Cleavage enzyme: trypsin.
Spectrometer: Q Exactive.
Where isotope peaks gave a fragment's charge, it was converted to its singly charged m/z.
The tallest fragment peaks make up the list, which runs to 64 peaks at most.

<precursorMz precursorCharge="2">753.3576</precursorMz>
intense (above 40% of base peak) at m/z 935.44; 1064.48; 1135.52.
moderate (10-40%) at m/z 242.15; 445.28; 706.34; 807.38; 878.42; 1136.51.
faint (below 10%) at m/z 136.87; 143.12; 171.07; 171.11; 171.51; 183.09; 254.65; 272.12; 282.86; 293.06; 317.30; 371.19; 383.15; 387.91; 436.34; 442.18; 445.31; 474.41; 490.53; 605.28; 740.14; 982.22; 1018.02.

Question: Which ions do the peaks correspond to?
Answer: 605.28 y5, 706.34 y6, 807.38 y7, 878.42 y8, 935.44 y9, 1064.48 y10, 1135.52 y11, 171.11 b2, 242.15 b3, 371.19 b4, 143.12 a2, 272.12 AEA internal

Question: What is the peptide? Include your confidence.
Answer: GIAEAEGATTAETER
Certainty: 99%

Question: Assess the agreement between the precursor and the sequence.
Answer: Since the calculated m/z is 753.3575, the error works out to +0.1 ppm.

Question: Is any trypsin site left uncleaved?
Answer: No missed sites.

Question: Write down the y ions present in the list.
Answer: y5, y6, y7, y8, y9, y10 and y11.

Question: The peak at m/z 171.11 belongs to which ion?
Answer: The peak at m/z 171.11 is the ion b2, which here means the first 2 residues (GI), charge 1+.